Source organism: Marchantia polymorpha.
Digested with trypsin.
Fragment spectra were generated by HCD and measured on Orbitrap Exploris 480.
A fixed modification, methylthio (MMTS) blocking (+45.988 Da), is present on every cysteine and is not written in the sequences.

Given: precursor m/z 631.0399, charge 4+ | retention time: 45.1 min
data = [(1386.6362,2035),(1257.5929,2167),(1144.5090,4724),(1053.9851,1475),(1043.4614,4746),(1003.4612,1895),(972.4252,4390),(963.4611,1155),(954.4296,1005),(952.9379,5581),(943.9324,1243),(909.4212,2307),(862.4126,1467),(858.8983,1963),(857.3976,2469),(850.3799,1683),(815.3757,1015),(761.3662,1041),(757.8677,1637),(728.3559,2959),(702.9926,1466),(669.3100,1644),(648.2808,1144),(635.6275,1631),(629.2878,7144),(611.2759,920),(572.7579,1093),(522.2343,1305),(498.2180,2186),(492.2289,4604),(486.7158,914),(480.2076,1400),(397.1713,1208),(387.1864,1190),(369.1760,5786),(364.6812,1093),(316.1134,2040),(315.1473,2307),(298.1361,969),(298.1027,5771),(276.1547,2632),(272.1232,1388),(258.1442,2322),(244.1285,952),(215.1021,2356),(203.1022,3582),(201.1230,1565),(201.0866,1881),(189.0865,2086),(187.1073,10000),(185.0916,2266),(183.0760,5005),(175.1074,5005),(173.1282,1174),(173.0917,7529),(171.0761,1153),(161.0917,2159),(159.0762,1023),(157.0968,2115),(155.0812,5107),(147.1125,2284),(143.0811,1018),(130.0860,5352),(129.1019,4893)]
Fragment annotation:
129.1019,y1-H2O
130.0860,y1-NH3
147.1125,y1
161.0917,int. TS-CO
171.0761,int. TS-H2O
173.0917,a2
173.1282,int. VT-CO
183.0760,b2-H2O
187.1073,int. DV-CO
189.0865,int. TS
201.0866,b2
201.1230,int. VT
203.1022,y3++
215.1021,int. DV
244.1285,int. DK
258.1442,y2-H2O
276.1547,y2
298.1027,b3-H2O
315.1473,y5++
316.1134,b3
364.6812,y6++
387.1864,y3-H2O
397.1713,b4-H2O
486.7158,y8++
492.2289,y4
498.2180,b5-H2O
522.2343,y9++
572.7579,y10++
611.2759,y5-H2O
629.2878,y5
635.6275,y17+++
669.3100,y18+++
702.9926,y19+++
728.3559,y6
757.8677,y13++
815.3757,y14++
850.3799,y15-NH3++
857.3976,y7
858.8983,y15++
909.4212,y16++
943.9324,y17-H2O++
952.9379,y17++
972.4252,y8
1003.4612,y18++
1043.4614,y9
1053.9851,y19++
1144.5090,y10
1257.5929,y11
1386.6362,y12
Suggested sequence: EADVTTSTSDKELTADEVHSEEK
Confidence: 99%
Lower-ranked matches: -
Modifications: none
Calculated mass: 2520.1351 Da
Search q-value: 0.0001
Protein: Uncharacterized protein (MARPO_0081s0068, A0A2R6WKH0)
Precursor neutral mass: 2520.130 Da